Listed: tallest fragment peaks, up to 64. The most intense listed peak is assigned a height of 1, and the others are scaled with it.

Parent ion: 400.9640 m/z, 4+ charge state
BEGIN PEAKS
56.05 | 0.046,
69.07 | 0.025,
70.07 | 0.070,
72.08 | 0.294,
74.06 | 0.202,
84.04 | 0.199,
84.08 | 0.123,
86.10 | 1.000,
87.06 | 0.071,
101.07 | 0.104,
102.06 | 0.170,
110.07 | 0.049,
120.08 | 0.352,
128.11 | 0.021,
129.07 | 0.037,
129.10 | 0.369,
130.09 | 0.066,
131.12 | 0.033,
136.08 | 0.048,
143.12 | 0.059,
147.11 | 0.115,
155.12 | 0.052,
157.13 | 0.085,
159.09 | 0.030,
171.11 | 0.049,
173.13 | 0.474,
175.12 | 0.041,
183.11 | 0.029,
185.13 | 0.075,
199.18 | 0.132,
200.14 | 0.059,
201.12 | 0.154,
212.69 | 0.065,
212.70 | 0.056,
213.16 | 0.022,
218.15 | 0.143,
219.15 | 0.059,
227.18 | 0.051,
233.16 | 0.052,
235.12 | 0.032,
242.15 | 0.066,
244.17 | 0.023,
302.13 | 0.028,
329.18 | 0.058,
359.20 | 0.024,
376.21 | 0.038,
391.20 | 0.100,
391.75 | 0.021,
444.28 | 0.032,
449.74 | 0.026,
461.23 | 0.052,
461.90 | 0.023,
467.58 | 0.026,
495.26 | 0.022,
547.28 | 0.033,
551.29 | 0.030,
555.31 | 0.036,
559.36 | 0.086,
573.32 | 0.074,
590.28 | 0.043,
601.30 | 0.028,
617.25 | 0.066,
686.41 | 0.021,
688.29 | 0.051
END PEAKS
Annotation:
| m/z | ion |
|---|---|
| 72.08 | imm V |
| 74.06 | y(1)^2 |
| 84.04 | imm E-H2O |
| 84.08 | imm K-NH3 |
| 86.10 | imm L/I |
| 87.06 | imm N |
| 102.06 | imm E |
| 110.07 | imm H |
| 120.08 | imm F |
| 129.10 | y(1)-H2O |
| 130.09 | y(1)-NH3 |
| 143.12 | internal-VA-CO |
| 147.11 | y(1) |
| 171.11 | internal-VA |
| 173.13 | a(2) |
| 183.11 | b(2)-H2O |
| 200.14 | y(2)-H2O |
| 201.12 | b(2) |
| 218.15 | y(2) |
| 244.17 | a(3) |
| 329.18 | y(3)-H2O |
| 376.21 | b(7)^2 |
| 449.74 | b(8)^2 |
| 461.23 | y(4) |
| 461.90 | b(12)^3 |
| 467.58 | y(12)^3 |
| 590.28 | y(5) |
| 601.30 | y(10)^2 |
Assignment: TVAKVDHFLENEAK
Estimated probability: 99%
Monoisotopic mass: 1599.8257 Da
Precursor mass error: +0.8 ppm
Explained intensity: 70%
Bonds covered: 8 of 13
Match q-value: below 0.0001
Order not fixed by the main ion series: T1-V2, A3-K4, V5-H7, N11-E12

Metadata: In terms of species, the sample is from Cryptococcus neoformans VNI. Sample details: strain: clinical isolate 2807 (VNI); material: cytoplasmic protein extract of yeast cells; medium: minimal medium. Digestion was done with trypsin. Instrument used: Q Exactive HF.